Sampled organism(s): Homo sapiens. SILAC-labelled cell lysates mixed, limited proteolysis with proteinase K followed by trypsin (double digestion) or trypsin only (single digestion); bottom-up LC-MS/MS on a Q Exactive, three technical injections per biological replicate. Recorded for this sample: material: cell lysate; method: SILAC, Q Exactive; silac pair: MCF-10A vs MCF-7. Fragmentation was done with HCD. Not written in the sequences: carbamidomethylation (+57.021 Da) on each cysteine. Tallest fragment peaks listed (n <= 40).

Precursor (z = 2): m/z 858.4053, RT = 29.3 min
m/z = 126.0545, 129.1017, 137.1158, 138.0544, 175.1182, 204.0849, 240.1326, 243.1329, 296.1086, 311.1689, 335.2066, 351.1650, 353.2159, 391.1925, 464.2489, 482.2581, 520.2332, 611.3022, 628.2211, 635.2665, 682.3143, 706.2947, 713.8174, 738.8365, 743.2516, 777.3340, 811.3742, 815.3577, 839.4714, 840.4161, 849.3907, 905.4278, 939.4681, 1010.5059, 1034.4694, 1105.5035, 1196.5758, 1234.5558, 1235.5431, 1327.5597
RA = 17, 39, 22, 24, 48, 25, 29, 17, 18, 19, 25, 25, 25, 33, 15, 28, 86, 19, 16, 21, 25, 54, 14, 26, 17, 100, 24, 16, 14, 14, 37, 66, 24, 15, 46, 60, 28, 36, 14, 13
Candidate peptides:
- [-17.0265]-QKLEEAEKAADESER (secure)
Formula: C70H114N20O30
Monoisotopic mass: 1714.8010 Da
Precursor error: -2.9 ppm
Matched intensity: 72%
Measured neutral mass: 1714.796 Da
Ions assigned: 175.1182 -> y1 | 391.1925 -> y3 | 520.2332 -> y4 | 635.2665 -> y5 | 706.2947 -> y6 | 777.3340 -> y7 | 905.4278 -> y8 | 1034.4694 -> y9 | 1105.5035 -> y10 | 1234.5558 -> y11 | 738.8365 -> y13(2+) | 240.1326 -> b2 | 353.2159 -> b3 | 482.2581 -> b4 | 611.3022 -> b5 | 811.3742 -> b7 | 939.4681 -> b8 | 1010.5059 -> b9 | 1196.5758 -> b11 | 335.2066 -> b3-H2O | 464.2489 -> b4-H2O | 849.3907 -> precursor-H2O(2+) | 243.1329 -> int LE